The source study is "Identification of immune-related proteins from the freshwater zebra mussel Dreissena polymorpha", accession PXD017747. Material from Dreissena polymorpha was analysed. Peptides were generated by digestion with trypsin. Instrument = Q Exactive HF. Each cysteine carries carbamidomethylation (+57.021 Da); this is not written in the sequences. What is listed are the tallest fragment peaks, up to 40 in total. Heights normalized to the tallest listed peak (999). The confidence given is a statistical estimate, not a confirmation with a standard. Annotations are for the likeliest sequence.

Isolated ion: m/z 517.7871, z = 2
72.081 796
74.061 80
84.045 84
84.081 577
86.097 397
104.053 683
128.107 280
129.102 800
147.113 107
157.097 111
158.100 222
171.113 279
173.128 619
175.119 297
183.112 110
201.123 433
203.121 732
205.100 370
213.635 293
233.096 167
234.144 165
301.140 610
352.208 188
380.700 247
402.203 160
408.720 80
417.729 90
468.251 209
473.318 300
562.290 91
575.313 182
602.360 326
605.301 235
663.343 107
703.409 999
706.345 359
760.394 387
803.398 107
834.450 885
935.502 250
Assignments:
mz,ion
72.081,imm V
74.061,imm T
84.045,imm E-18
84.081,imm K-17
104.053,imm M
129.102,y1-18
147.113,y1
171.113,int(VA)
173.128,a2
183.112,b2-18
201.123,b2
205.100,int(TM-28)
233.096,int(TM)
352.208,y6^2
408.720,y7-18^2
417.729,y7^2
468.251,y8^2
473.318,y4
602.360,y5
703.409,y6
834.450,y7
935.502,y8
Best candidate: VTMTEVARK (prob. 0.99)
Modifications: none | Formula: C43H79N13O14S | Precursor mass error: +0.6 ppm | Explained intensity: 63% | Cleavages seen: 6 of 8 | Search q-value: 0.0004 | From protein: Actin-modulator (DPMN_004108, A0A9D4RVD9) | Position in protein: 229-237 | Neutral mass: 1033.560 Da | Residues whose order the peaks leave open: V6-R8